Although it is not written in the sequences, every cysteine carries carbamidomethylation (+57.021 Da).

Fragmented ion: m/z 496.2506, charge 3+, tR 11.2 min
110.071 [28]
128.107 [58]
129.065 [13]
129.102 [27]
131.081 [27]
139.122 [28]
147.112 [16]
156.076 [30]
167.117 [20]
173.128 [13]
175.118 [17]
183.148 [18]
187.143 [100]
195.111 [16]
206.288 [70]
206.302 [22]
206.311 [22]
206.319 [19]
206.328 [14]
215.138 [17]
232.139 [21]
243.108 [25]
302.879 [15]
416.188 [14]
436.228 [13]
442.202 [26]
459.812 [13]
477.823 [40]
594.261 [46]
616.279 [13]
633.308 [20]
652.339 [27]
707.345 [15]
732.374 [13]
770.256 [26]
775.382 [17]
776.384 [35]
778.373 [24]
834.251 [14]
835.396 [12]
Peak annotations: [(156.08, "y1 +H"), (243.11, "y2 +S"), (442.20, "y4 +AQ"), (652.34, "y6 +PL"), (594.26, "b6"), (707.35, "b7 +I"), (835.40, "b8 +Q"), (110.07, "H immonium")]
Top candidate: GQHAAEIQPLAQSH, probability 90%
Chemical formula: C63H99N21O21
Precursor mass error: -1.7 ppm
Share of listed intensity explained: 21%
Backbone bonds with an ion: 6 of 13
Protein match: Myoglobin (Mb, P04247)
Position in protein: 81-94
Termini: one end was not made by the enzyme
Order not shown by the fragments: G1-E6, P9-L10, A11-Q12

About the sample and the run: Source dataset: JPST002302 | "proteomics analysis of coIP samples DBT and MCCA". Material from Mus musculus was analysed. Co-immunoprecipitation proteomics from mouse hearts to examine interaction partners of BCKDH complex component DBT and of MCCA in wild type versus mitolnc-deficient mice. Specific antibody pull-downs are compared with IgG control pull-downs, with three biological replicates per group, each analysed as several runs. Experimental condition: treatment: anti-DBT antibody pull-down. The sample was digested using trypsin. Fragment spectra were generated by HCD and measured on Q Exactive.